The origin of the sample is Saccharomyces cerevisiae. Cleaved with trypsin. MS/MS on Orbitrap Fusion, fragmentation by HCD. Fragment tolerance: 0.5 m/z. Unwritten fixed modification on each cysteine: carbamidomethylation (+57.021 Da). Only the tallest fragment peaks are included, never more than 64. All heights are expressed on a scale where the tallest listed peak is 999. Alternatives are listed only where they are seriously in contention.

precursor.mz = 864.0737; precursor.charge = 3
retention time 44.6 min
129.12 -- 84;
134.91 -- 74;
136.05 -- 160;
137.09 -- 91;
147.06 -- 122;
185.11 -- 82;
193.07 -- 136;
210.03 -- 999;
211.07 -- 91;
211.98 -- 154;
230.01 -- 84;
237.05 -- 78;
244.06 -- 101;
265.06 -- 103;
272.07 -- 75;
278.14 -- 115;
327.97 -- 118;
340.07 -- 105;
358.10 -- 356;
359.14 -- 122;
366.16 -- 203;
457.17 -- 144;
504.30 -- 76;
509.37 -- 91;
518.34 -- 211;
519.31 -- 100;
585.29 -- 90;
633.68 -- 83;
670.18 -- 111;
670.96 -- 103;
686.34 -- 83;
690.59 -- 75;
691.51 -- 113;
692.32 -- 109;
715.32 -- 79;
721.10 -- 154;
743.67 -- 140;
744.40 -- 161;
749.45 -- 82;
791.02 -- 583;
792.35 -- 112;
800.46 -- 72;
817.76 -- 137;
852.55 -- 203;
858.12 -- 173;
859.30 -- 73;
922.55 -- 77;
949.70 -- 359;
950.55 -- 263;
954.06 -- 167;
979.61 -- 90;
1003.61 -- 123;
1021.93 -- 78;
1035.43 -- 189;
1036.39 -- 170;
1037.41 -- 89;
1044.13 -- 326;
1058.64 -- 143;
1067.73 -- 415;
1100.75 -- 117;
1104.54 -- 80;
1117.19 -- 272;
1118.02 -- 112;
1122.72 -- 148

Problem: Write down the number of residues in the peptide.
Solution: Its length is 22 residues.

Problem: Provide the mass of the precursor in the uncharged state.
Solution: Neutral mass = 3 × (m/z − 1.00728) = 2589.199 Da.

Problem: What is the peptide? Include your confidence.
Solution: GYHVQVTARDEDDLDENELLMK (secure)

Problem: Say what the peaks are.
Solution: y1-H2O 129.12, Y immonium 136.05, y1 147.06, a2 193.07, y2 278.14, b3-H2O 340.07, b3 358.10, b3 13C 359.14, b4 457.17, y4 504.30, b5 585.29, b12++ 686.34, y20+++ 791.02, b14++ 800.46, b16++ 922.55, y16++ 954.06, b17++ 979.61, y17++ 1003.61, b18++ 1044.13, y18++ 1067.73, b19++ 1100.75, y9 1104.54, y19++ 1117.19

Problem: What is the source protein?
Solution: Actin-binding protein (ABP1, P15891), residues 113 to 134.

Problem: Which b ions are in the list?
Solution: b3, b4, b5, b12, b14, b16, b17, b18 and b19.